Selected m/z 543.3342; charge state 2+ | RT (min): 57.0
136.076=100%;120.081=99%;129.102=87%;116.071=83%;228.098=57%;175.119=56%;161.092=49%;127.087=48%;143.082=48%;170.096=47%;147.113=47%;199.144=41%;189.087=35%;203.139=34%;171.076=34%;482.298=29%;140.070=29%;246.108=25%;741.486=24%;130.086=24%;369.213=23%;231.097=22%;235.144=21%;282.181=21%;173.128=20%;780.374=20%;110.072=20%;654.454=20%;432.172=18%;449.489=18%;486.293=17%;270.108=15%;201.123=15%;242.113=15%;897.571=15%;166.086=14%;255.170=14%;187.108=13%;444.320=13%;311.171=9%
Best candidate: STGVSPLALIK (confidence 99%)
Modified residues: none
Molecular formula: C49H88N12O15
Theoretical neutral mass: 1084.6492 Da
Mass error: +4.3 ppm
Intensity explained: 35%
Cleavages seen: 6 of 10
Organism: Equus caballus
Observed mass: 1084.654 Da
Residues the ladder does not order: S1-T2, P6-L7, A8-I10
Matched peaks:
136.076=100% "?";120.081=99% "?";129.102=87% "y1-H2O";116.071=83% "?";228.098=57% "b3-H2O";175.119=56% "?";161.092=49% "a2";127.087=48% "?";143.082=48% "?";170.096=47% "?";147.113=47% "y1";199.144=41% "?";189.087=35% "b2";203.139=34% "?";171.076=34% "b2-H2O";482.298=29% "?";140.070=29% "?";246.108=25% "b3";741.486=24% "y7";130.086=24% "y1-NH3";369.213=23% "SPLA internal";231.097=22% "?";235.144=21% "?";282.181=21% "PLA internal";173.128=20% "?";780.374=20% "?";110.072=20% "?";654.454=20% "y6";432.172=18% "?";449.489=18% "?";486.293=17% "?";270.108=15% "?";201.123=15% "?";242.113=15% "?";897.571=15% "y9";166.086=14% "?";255.170=14% "?";187.108=13% "?";444.320=13% "y4";311.171=9% "?"

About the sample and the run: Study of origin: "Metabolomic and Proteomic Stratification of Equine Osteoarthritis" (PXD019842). The sample under study is from Equus caballus. Conditions of this sample: material: synovial fluid; extract: ProteoMiner depleted. Proteolysis: trypsin. Spectra were acquired on Q Exactive.